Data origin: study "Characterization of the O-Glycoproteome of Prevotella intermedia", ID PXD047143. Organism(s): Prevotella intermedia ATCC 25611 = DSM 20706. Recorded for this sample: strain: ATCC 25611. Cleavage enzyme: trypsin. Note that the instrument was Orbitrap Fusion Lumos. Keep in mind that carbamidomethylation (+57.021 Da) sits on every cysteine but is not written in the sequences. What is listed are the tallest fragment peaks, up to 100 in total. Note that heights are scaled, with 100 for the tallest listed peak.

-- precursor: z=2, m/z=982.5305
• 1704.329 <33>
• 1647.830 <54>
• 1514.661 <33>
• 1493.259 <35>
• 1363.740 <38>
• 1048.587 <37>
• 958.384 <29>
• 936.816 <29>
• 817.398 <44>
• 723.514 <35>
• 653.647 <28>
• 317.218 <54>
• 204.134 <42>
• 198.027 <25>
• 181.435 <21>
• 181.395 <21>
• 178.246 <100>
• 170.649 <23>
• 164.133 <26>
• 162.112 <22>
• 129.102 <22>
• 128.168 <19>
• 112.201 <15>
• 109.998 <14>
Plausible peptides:
* KKETNTDVTVTTSLELGK (0.90)
Modifications: none | Theoretical neutral mass: 1963.0474 Da | Matched intensity: 37% | Backbone bonds with an ion: 5 of 17 | Observed mass: 1963.046 Da
Interpreted peaks: 129.102: y1-H2O, 204.134: y2, 317.218: y3, 817.398: b7, 1048.587: y10, 1363.740: y13, 1647.830: b15